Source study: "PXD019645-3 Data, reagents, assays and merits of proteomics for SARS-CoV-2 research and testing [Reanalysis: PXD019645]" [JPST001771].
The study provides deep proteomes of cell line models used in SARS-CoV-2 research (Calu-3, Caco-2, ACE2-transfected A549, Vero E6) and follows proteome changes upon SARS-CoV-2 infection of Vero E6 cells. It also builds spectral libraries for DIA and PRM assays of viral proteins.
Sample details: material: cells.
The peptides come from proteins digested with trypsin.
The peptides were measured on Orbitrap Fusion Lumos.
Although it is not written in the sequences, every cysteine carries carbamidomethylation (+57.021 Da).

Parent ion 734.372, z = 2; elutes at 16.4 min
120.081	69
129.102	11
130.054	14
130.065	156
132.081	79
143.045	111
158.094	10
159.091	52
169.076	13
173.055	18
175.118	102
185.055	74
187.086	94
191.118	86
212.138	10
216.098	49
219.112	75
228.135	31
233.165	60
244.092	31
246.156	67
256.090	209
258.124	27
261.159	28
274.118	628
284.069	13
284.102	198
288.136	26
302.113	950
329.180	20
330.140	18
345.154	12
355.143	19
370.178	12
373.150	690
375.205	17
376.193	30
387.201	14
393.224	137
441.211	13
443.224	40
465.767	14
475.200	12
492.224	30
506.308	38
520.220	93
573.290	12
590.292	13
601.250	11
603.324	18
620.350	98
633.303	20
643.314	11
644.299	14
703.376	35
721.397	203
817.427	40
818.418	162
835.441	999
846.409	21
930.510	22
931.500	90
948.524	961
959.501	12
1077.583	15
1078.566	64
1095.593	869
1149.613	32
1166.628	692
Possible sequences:
1) DWAFINTNIFAR [99%]
Molecular formula: C69H98N18O18 | Calculated mass: 1466.7306 Da | Cleavages seen: 10 of 11 | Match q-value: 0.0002 | Measured neutral mass: 1466.729 Da
Annotation: Imm-F (120.081), y(1)-NH3 (158.094), Imm-W (159.091), y(1) (175.118), internal AF-CO (191.118), internal NT (216.098), internal AF (219.112), internal IN (228.135), internal FI-CO (233.165), y(2) (246.156), internal WA (258.124), internal FI (261.159), a(2) (274.118), b(2)-H2O (284.102), b(2) (302.113), internal INT (329.180), internal NTN (330.140), a(3) (345.154), b(3)-H2O (355.143), b(3) (373.150), internal FIN (375.205), y(3)-NH3 (376.193), y(3) (393.224), internal INTN (443.224), a(4) (492.224), y(4) (506.308), b(4) (520.220), y(5)-NH3 (603.324), y(5) (620.350), b(5) (633.303), y(6) (721.397), y(7)-H2O (817.427), y(7)-NH3 (818.418), y(7) (835.441), y(8)-H2O (930.510), y(8)-NH3 (931.500), y(8) (948.524), y(9)-H2O (1077.583), y(9)-NH3 (1078.566), y(9) (1095.593), y(10)-NH3 (1149.613), y(10) (1166.628)